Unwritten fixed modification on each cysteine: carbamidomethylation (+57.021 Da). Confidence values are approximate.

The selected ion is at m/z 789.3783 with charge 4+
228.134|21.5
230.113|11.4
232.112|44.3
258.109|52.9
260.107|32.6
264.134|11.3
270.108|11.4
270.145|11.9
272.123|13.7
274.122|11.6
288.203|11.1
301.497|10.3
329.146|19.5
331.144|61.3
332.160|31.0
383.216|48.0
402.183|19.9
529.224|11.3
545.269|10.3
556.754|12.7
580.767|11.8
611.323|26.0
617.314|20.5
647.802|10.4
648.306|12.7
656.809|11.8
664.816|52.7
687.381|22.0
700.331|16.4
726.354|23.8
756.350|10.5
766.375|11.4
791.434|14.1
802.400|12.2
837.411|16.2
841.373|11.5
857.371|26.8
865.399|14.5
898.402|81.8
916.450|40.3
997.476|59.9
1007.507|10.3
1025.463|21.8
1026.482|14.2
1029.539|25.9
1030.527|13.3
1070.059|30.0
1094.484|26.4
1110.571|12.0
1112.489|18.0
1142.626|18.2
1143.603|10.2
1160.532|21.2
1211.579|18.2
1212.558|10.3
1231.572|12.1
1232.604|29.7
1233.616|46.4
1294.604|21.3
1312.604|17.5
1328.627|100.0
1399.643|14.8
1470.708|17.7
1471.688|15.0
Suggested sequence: DAAAEAGRDPASVTICVAAPAYVGDDLDHAR (0.99)
Formula: C132H208N40O48S
Mass error: +1.8 ppm
Bonds covered: 20 of 30
Fragment ions: 230.11 a3, 232.11 internal CV-CO, 258.11 b3, 260.11 internal CV, 272.12 internal AAE, 274.12 internal IC, 329.15 b4, 331.14 internal CVA, 332.16 internal PAY, 383.22 y3, 402.18 internal CVAA, 529.22 b6, 556.75 b12^2+, 580.77 y10^2+, 611.32 y5, 647.80 b14-H2O^2+, 648.31 b14-NH3^2+, 656.81 b14^2+, 664.82 y12^2+, 700.33 y13^2+, 726.35 y6, 841.37 y7, 857.37 b9, 865.40 y16^2+, 898.40 y8, 997.48 y9, 1025.46 b11, 1094.48 b12-H2O, 1112.49 b12, 1160.53 y10, 1211.58 b13, 1231.57 y11, 1294.60 b14-H2O, 1312.60 b14, 1328.63 y12, 1399.64 y13, 1470.71 y14

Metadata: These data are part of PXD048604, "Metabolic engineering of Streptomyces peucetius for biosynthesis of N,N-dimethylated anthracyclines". Species sampled: Streptomyces peucetius subsp. caesius. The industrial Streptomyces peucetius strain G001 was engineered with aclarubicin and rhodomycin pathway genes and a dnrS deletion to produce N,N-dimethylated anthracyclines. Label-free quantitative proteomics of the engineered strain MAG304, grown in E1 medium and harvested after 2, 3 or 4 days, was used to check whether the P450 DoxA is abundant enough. Proteins were cut into peptides with trypsin. MS instrument: Q Exactive HF | fragmentation: HCD.